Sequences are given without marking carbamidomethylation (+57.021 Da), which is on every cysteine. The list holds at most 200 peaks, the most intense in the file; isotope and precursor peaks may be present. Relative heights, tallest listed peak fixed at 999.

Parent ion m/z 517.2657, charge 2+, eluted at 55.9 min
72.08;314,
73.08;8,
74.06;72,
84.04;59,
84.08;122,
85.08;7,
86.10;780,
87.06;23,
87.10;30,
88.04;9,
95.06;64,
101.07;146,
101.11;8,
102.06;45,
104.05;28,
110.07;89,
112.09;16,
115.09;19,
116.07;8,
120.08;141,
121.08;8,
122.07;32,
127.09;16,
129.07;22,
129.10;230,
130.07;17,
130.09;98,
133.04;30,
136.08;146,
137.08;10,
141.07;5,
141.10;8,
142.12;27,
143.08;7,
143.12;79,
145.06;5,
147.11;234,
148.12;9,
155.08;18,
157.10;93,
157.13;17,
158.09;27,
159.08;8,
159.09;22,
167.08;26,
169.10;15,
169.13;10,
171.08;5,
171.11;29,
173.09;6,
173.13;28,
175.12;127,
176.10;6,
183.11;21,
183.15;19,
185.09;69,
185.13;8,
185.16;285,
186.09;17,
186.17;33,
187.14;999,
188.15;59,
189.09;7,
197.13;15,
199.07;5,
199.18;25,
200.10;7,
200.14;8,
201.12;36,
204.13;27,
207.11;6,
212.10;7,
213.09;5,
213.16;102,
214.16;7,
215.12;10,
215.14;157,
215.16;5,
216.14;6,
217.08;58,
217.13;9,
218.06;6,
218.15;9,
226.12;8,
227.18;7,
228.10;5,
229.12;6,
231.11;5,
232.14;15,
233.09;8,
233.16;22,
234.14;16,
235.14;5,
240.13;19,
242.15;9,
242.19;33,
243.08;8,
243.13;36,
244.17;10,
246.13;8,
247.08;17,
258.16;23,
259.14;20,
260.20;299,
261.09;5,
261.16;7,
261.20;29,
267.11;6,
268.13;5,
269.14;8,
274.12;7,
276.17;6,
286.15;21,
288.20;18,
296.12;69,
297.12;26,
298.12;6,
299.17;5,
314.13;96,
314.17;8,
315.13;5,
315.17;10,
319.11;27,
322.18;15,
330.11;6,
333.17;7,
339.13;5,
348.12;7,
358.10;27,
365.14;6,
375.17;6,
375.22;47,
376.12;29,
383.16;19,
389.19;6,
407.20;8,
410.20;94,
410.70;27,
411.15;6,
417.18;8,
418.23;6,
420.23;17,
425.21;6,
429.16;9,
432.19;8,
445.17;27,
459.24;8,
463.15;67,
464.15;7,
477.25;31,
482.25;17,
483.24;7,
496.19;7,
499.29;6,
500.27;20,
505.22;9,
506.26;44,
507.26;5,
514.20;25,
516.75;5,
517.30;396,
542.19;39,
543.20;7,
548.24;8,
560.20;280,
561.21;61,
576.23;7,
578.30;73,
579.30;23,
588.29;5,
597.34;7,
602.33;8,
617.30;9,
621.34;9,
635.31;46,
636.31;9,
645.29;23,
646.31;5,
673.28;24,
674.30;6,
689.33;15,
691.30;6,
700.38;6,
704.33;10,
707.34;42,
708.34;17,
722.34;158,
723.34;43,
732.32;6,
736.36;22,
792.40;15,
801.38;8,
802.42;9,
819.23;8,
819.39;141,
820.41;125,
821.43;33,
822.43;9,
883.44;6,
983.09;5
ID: TLPSEMDIK (confidence 99%)
Molecular formula: C44H76N10O16S | Theoretical neutral mass: 1032.5161 Da | Explained intensity: 57% | Backbone bonds with an ion: 7 of 8 | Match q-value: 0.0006 | Observed mass: 1032.517 Da | Stretches of unproven order: T1-L2
Fragment assignments: 74.06 a(1) | 84.04 immonium E-H2O | 84.08 immonium K-NH3 | 85.08 immonium K-NH3 iso1 | 86.10 immonium L/I | 87.10 immonium L/I iso1 | 88.04 immonium D | 101.11 immonium K | 102.06 immonium E | 104.05 immonium M | 129.10 y(1)-H2O | 130.09 y(1)-NH3 | 147.11 y(1) | 148.12 y(1) iso1 | 157.10 internal PS-CO | 167.08 internal PS-H2O | 185.09 internal PS | 187.14 a(2) | 188.15 a(2) iso1 | 189.09 internal SE-CO | 197.13 b(2)-H2O | 199.07 internal SE-H2O | 201.12 internal DI-CO | 215.14 b(2) | 217.08 internal SE | 229.12 internal DI | 233.09 internal EM-CO | 242.19 y(2)-H2O | 243.08 internal EM-H2O | 247.08 internal MD | 260.20 y(2) | 261.09 internal EM | 261.20 y(2) iso1 | 296.12 internal PSE-H2O | 314.13 internal PSE | 315.13 internal PSE iso1 | 330.11 internal SEM-H2O | 348.12 internal SEM | 375.22 y(3) | 376.12 internal EMD | 410.20 y(7)++ | 410.70 y(7)++ iso1 | 445.17 internal PSEM | 463.15 internal SEMD | 464.15 internal SEMD iso1 | 506.26 y(4) | 560.20 internal PSEMD | 561.21 internal PSEMD iso1 | 617.30 y(5)-H2O | 635.31 y(5) | 636.31 y(5) iso1 | 673.28 internal PSEMDI | 704.33 y(6)-H2O | 722.34 y(6) | 723.34 y(6) iso1 | 801.38 y(7)-H2O | 819.39 y(7)

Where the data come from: The sample: organism: human gut metagenome; material: feces. Digest: trypsin. Measured on Q Exactive HF.